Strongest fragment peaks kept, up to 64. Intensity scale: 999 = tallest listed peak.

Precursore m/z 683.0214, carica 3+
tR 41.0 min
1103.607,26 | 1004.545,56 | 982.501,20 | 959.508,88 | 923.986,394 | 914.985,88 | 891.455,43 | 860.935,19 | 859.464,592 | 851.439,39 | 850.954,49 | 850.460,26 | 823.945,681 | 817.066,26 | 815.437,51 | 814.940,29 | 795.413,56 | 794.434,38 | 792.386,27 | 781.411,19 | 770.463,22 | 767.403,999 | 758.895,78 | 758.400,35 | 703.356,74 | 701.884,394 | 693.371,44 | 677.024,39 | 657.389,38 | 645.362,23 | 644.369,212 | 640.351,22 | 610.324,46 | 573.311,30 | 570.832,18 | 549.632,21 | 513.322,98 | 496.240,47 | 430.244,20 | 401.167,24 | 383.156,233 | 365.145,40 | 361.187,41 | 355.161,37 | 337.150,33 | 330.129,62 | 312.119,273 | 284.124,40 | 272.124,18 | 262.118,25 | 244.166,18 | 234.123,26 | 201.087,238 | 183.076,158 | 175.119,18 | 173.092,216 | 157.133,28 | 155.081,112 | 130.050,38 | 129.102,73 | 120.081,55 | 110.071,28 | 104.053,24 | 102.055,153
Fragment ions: 244.17 [y2 +PK]; 430.24 [y3 +W]; 657.39 [y5 +AR]; 770.46 [y6 +I]; 513.32 [y8²⁺ +RV]; 570.83 [y9²⁺ +D]; 644.37 [y10²⁺ +F]; 701.88 [y11²⁺ +D]; 767.40 [y12²⁺ +M]; 823.95 [y13²⁺ +L]; 859.46 [y14²⁺ +A]; 573.31 [y14³⁺]; 923.99 [y15²⁺ +E]; 959.51 [y16²⁺ +A]; 201.09 [b2 +EA]; 330.13 [b3 +E]; 401.17 [b4 +A]; 129.10 [y1-H2O]; 640.35 [y5-NH3]; 693.37 [y11-NH3²⁺]; 758.40 [y12-H2O²⁺]; 758.90 [y12-NH3²⁺]; 814.94 [y13-H2O²⁺]; 815.44 [y13-NH3²⁺]; 850.46 [y14-H2O²⁺]; 850.95 [y14-NH3²⁺]; 914.99 [y15-H2O²⁺]; 183.08 [b2-H2O]; 312.12 [b3-H2O]; 383.16 [b4-H2O]; 496.24 [b5-H2O]; 102.06 [a1]; 173.09 [a2]; 272.12 [internal AEA]; 104.05 [M immonium]; 120.08 [F immonium]
Possible peptides:
1. EAEALMDFDRVIARWPK, firm
PTMs: none; Calculated monoisotopic mass: 2046.0357 Da; Mass error: +3.3 ppm; Source protein: Tetratricopeptide TPR_2 repeat protein (Amuc_1240, B2URI0); Taxon: Akkermansia muciniphila; Stretches of unproven order: R10-V11, A13-R14, P16-K17

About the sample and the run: Sample source (organism): Akkermansia muciniphila ATCC BAA-835. Protease used: trypsin. Note that the data were acquired on Orbitrap Exploris 480 with HCD fragmentation.